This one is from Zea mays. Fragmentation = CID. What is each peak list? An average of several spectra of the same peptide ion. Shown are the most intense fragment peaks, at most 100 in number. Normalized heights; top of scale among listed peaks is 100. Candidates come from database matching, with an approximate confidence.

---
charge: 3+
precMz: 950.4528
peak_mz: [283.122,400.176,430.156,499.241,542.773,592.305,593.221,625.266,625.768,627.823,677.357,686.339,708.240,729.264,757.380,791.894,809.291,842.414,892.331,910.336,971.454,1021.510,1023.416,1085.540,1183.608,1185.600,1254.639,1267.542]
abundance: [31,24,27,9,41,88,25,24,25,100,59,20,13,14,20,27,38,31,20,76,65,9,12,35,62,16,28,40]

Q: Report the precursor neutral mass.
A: It comes to 2848.337 Da, via (m/z − 1.00728) × 3.

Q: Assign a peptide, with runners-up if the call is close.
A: VALQSEDVELVAVNDPFITTDYM(+15.99)TY
Reliability: very high

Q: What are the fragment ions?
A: y2 283.122; internal AVND 400.176; y3 430.156; y4 593.221; y5 708.240; y6 809.291; b8 842.414; y7-H2O 892.331; y7 910.336; b9 971.454; y8 1023.416; b11 1183.608; b12 1254.639; y10 1267.542

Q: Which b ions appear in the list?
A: b8, b9, b11 and b12.

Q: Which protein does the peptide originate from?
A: Glyceraldehyde-3-phosphate dehydrogenase 1, cytosolic (GAPC1, P08735), residues 21 to 45; the same sequence is also encoded elsewhere (other genes: 1).

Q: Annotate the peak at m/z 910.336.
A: The ion at m/z 910.336 is y7, corresponding to the last 7 residues (TTDYMTY), charge 1+.

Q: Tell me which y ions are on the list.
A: y2, y3, y4, y5, y6, y7, y8 and y10.